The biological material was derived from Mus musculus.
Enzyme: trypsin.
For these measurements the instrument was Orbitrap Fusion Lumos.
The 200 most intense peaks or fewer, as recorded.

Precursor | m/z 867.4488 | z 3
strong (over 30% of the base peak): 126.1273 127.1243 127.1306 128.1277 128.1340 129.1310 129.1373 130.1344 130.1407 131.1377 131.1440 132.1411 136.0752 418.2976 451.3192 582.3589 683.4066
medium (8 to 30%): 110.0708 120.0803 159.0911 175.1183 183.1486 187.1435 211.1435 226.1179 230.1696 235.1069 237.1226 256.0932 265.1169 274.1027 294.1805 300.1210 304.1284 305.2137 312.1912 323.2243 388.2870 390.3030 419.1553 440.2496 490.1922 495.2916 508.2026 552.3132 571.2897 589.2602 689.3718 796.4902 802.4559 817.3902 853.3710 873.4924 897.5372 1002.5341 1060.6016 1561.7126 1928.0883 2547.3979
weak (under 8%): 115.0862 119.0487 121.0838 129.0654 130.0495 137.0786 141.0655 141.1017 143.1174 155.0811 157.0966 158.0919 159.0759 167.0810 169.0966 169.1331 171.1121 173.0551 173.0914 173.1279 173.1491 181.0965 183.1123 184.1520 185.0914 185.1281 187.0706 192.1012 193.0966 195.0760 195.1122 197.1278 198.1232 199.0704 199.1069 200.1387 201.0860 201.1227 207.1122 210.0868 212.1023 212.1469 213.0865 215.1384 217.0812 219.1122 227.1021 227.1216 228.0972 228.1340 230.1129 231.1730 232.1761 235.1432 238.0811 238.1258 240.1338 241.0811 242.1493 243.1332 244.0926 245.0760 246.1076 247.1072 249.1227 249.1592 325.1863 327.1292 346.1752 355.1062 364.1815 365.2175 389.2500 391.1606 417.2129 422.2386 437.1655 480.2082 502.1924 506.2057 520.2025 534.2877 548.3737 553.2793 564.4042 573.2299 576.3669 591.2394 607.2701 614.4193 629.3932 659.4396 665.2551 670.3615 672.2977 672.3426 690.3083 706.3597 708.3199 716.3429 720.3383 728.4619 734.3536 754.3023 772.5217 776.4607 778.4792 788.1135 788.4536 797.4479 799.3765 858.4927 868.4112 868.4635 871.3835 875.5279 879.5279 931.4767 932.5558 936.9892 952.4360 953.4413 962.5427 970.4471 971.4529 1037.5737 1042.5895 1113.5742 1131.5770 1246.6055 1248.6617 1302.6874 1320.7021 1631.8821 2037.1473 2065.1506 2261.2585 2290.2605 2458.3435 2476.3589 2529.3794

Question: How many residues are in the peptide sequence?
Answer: 21 residues.

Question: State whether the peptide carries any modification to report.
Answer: Yes, it bears a TMTpro tag on K21.

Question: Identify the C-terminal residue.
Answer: Lysine (K)

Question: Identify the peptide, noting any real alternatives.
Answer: DGTYAVTYVPLTAGMYTLTMK(tmtpro)
Confidence: firm, 99%

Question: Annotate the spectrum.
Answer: 126.1273 (reporter), 127.1243 (reporter), 127.1306 (reporter), 128.1277 (reporter), 128.1340 (reporter), 129.0654 (int AG), 129.1310 (reporter), 129.1373 (reporter), 130.1344 (reporter), 130.1407 (reporter), 131.1377 (reporter), 131.1440 (reporter), 132.1411 (reporter), 136.0752 (imm Y), 137.0786 (imm Y 13C), 141.0655 (int GT-18), 143.1174 (int AV-28), 155.0811 (int TA-18), 159.0759 (int GT), 169.1331 (int VP-28), 171.1121 (int AV), 173.0551 (b2), 173.0914 (int TA), 173.1279 (int VT-28), 183.1123 (int VT-18), 183.1486 (int PL-28), 184.1520 (int PL-28 13C), 187.1435 (int LT-28), 197.1278 (int VP), 201.1227 (int VT), 207.1122 (int YA-28), 211.1435 (int PL), 212.1023 (int TAG-18), 212.1469 (int PL 13C), 215.1384 (int LT), 230.1129 (int TAG), 235.1069 (int YA), 237.1226 (int TY-28), 238.1258 (int TY-28 13C), 246.1076 (a3), 247.1072 (int TY-18), 256.0932 (b3-18), 265.1169 (int TY), 274.1027 (b3), 294.1805 (int PLT-18), 305.2137 (intact tag), 312.1912 (int PLT), 419.1553 (b4-18), 437.1655 (b4), 440.2496 (int PLTAG), 451.3192 (y1), 480.2082 (a5), 490.1922 (b5-18), 508.2026 (b5), 571.2897 (int PLTAGM), 582.3589 (y2), 589.2602 (b6-18), 607.2701 (b6), 683.4066 (y3), 690.3083 (b7-18), 708.3199 (b7), 778.4792 (y4-18), 796.4902 (y4), 853.3710 (b8-18), 871.3835 (b8), 879.5279 (y5-18), 897.5372 (y5), 952.4360 (b9-18), 953.4413 (b9-18 13C), 970.4471 (b9), 971.4529 (b9 13C), 1042.5895 (y6-18), 1060.6016 (y6), 1248.6617 (y8)

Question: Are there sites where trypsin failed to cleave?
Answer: Zero.

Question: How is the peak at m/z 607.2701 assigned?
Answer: At m/z 607.2701 the ion is b6, which denotes the first 6 residues (DGTYAV), charge 1+.